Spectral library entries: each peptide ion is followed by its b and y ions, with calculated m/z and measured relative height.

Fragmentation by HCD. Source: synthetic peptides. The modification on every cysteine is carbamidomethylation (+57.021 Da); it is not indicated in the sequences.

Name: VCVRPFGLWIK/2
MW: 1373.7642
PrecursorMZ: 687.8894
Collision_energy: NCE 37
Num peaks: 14
147.11 583 y1+
260.11 172 b2+
260.20 274 y2+
408.71 34 b7++
446.28 55 y3+
515.28 156 b4+
558.29 94 b9++
759.40 22 b6+
816.42 271 b7+
860.50 76 y7+
929.50 999 b8+
1115.58 618 b9+
1228.67 97 b10+
1275.70 39 y10+

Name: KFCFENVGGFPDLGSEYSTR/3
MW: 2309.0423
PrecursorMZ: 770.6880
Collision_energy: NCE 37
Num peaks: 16
175.12 248 y1+
363.20 89 y3+
526.26 351 y4+
562.76 137 y10++
583.27 65 b4+
655.30 143 y5+
712.31 83 b5+
742.34 291 y6+
799.36 999 y7+
826.36 246 b6+
912.44 762 y8+
925.42 76 b7+
1027.47 536 y9+
1039.47 174 b9+
1124.52 801 y10+
1186.54 135 b10+

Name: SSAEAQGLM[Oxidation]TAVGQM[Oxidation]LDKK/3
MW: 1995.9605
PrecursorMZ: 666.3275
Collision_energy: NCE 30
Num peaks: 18
147.11 460 y1+
175.07 425 b2+
246.11 145 b3+
275.21 296 y2+
375.15 178 b4+
390.23 73 y3+
446.19 137 b5+
627.32 206 y11++
683.86 118 y12++
712.37 826 y13++
776.40 419 y14++
811.92 999 y15++
835.43 448 y7+
876.44 395 y16++
911.96 314 y17++
934.50 249 y8+
1005.54 115 y9+
1106.59 152 y10+